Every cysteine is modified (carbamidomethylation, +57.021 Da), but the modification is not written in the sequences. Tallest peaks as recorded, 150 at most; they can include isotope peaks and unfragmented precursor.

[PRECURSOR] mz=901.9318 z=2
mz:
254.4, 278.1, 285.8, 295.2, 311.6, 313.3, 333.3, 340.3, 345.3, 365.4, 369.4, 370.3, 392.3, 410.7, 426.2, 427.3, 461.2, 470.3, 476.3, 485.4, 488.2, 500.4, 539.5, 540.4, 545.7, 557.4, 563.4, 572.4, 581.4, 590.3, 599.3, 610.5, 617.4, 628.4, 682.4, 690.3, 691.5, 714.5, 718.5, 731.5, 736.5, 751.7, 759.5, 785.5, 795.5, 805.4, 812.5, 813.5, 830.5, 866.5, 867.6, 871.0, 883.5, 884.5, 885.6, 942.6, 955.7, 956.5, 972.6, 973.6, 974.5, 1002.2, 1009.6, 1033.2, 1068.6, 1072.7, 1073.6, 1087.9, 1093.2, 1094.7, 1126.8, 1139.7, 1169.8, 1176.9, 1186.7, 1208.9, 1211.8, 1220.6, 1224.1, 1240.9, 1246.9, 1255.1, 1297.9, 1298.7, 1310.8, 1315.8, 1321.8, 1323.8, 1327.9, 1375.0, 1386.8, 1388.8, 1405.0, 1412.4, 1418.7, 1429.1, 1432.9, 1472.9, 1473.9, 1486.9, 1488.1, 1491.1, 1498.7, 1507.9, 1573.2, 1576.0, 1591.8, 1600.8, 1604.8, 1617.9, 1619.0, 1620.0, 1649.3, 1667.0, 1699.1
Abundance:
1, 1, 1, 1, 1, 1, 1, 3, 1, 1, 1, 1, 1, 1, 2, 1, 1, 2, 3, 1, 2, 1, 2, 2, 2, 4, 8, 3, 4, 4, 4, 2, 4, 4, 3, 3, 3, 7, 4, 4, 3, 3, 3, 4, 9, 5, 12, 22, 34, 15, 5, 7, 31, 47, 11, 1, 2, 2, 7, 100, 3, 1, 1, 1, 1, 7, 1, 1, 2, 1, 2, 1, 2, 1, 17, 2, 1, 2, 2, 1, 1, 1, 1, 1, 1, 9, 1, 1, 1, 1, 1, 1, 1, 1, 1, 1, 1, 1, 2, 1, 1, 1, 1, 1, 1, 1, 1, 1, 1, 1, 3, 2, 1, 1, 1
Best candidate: ASDTLENVAPNQSYQR(+10), probability 99%
Formula: C68[13C]6H117N19[15N]4O29
Error: +1.1 ppm
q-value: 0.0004
Protein match: Histidine phosphatase family protein (NWMN_0768, A0A0H3K7P2)
Position in protein: 62-77
Organism: Staphylococcus aureus
Neutral mass: 1801.849 Da
Residues whose order the peaks leave open: S2-L5, A9-P10, Y14-Q15
Peak labels: y(3) +YQR(+10) at 476.3, y(4) +S at 563.4, y(5) +Q at 691.5, y(6) +N at 805.4, y(8) +AP at 973.6, y(9) +V at 1072.7, y(10) +N at 1186.7, y(11) +E at 1315.8, y(15)^2 at 866.5, b(6) at 617.4, b(7) +N at 731.5, b(8) +V at 830.5, b(15) at 1619.0, y(8)-H2O at 955.7, y(10)-NH3 at 1169.8, b(6)-H2O at 599.3, b(7)-NH3 at 714.5, b(8)-H2O at 812.5, b(8)-NH3 at 813.5, b(9)-H2O at 883.5, b(14)-NH3 at 1473.9, b(9)-NH3 or y(7)-H2O at 884.5, y(8)+i at 974.5, y(9)+i at 1073.6, b(15)+i at 1620.0

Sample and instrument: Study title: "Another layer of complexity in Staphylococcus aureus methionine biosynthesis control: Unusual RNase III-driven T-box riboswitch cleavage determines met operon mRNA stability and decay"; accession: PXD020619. The sample comes from Staphylococcus aureus subsp. aureus str. Newman. The sample: strain: Newman; material: cells; medium: chemically defined medium without methionine; treatment: methionine addition after methionine deprivation; dose: 10 mM methionine. The peptides result from digestion with trypsin. Expect fragment mass errors of up to 0.5 m/z.